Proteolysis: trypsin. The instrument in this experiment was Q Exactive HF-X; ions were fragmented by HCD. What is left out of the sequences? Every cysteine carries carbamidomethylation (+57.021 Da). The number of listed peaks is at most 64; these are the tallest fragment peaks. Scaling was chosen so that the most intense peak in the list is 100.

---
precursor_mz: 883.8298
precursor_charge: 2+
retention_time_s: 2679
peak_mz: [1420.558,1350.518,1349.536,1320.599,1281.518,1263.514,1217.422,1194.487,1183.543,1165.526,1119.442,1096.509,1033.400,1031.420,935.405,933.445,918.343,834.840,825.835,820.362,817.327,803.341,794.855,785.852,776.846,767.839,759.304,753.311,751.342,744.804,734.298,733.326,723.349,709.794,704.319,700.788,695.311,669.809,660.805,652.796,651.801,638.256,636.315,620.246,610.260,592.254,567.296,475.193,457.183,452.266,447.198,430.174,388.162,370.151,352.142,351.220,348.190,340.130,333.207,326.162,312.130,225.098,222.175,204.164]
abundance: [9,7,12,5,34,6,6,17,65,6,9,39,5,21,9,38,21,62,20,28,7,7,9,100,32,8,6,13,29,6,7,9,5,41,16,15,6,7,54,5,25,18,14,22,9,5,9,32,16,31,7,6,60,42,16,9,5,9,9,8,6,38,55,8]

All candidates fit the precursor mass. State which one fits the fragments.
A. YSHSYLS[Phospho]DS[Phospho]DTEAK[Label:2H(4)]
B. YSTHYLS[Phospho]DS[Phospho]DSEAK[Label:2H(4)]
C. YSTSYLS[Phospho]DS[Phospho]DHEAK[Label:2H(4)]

A

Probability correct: 99%
Fragment matches:
834.840	p-H3PO4(2+)
388.162	b3
222.175	y2
370.151	b3-H2O
709.794	y12-H3PO4(2+)
225.098	int(SH)
1281.518	y11-H3PO4
475.193	b4
452.266	y4
751.342	b6
820.362	b7-H3PO4
620.246	b5-H2O
918.343	b7
1031.420	y9-H3PO4
638.256	b5
1194.487	y10-H3PO4
457.183	b4-H2O
636.315	y6-H3PO4
753.311	y13-H3PO4(2+)
333.207	y3-H2O
351.220	y3
567.296	y5
610.260	a5
733.326	b6-H2O
204.164	y2-H2O
734.298	y6
447.198	a4
312.130	int(SHS)
1217.422	b10-H3PO4
723.349	a6